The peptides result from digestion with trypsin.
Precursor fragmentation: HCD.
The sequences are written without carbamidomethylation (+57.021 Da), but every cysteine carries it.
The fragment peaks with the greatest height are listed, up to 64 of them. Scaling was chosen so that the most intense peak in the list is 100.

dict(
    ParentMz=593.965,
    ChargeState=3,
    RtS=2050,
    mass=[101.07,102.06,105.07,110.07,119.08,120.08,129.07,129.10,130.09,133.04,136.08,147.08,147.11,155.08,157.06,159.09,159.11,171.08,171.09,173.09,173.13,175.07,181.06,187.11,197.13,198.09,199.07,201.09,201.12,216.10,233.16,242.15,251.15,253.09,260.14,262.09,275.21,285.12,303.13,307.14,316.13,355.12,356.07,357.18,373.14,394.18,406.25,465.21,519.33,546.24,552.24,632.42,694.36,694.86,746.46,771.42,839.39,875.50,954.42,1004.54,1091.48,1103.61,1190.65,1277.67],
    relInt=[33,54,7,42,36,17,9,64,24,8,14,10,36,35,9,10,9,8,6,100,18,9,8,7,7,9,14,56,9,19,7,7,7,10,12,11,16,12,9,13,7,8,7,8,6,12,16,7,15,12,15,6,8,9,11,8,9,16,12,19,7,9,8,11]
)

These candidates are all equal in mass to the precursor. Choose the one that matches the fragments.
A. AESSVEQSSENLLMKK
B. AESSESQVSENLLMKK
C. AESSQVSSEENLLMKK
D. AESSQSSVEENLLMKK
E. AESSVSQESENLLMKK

Answer: D
Ion matches (b and y): 8 for A, 8 for B, 10 for C, 12 for D and 8 for E.

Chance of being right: 0.99
Identified fragments: 173.09 = a2 | 129.10 = y1-H2O | 201.09 = b2 | 102.06 = imm. E | 147.11 = y1 | 101.07 = imm. Q | 130.09 = y1-NH3 | 1004.54 = y8 | 406.25 = y3 | 875.50 = y7 | 275.21 = y2 | 519.33 = y4 | 285.12 = internal-SSQ-H2O | 746.46 = y6 | 1277.67 = y11 | 694.86 = y12-NH3++ | 1103.61 = y9 | 303.13 = internal-SSQ | 1190.65 = y10 | 694.36 = y12-H2O++ | 357.18 = internal-ENL | 355.12 = internal-EEN-H2O | 632.42 = y5 | 373.14 = internal-EEN